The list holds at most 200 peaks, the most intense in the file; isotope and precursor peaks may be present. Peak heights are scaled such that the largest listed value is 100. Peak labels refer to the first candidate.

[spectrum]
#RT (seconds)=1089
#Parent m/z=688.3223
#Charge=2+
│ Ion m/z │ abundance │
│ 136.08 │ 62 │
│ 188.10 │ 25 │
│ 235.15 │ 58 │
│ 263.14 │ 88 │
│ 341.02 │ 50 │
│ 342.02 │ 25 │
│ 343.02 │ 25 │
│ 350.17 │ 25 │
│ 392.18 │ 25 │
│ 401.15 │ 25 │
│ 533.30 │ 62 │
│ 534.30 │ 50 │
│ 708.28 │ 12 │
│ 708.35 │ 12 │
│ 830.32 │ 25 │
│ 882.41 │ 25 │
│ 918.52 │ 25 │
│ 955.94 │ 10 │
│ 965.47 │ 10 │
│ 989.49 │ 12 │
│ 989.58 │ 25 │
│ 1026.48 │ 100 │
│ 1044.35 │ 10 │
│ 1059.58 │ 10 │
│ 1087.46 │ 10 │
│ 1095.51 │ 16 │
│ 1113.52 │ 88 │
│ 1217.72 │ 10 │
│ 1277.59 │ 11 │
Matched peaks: 136.08 (imm. Y) | 235.15 (a2) | 263.14 (b2) | 350.17 (b3) | 533.30 (y5) | 882.41 (y8) | 1026.48 (y10) | 1095.51 (y11-H2O) | 1113.52 (y11)
Candidate: VYSSGDAYPTSTK
Reliability: 0.90
Theoretical neutral mass: 1374.6303 Da | Precursor error: -0.2 ppm | Explained intensity: 56% | Protein: Tripeptidyl-peptidase 2 (LOC101494371, A0A1S2XZX7) | Residues: 1018-1030 | Taxon: Cicer arietinum | Stretches of unproven order: V1-Y2, S4-G5, D6-Y8, P9-K13

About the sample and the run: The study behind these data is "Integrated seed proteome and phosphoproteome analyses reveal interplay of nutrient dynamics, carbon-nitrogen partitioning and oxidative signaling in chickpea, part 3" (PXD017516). Organism of origin: Cicer arietinum. Phosphoproteome study of chickpea seeds across three sequential developmental phases (nutrient synthesis, accumulation and utilization), spanning the photoheterotrophic developing seed to mature and germinating seeds. TiO2-enriched phosphopeptides from each phase were analysed in triplicate. Phenol extraction with methanolic ammonium acetate precipitation, TFE-based in-solution trypsin digestion, TiO2 phosphopeptide enrichment; LC-MS/MS on TripleTOF 6600. The proteins had been digested by trypsin. MS used: TripleTOF 6600.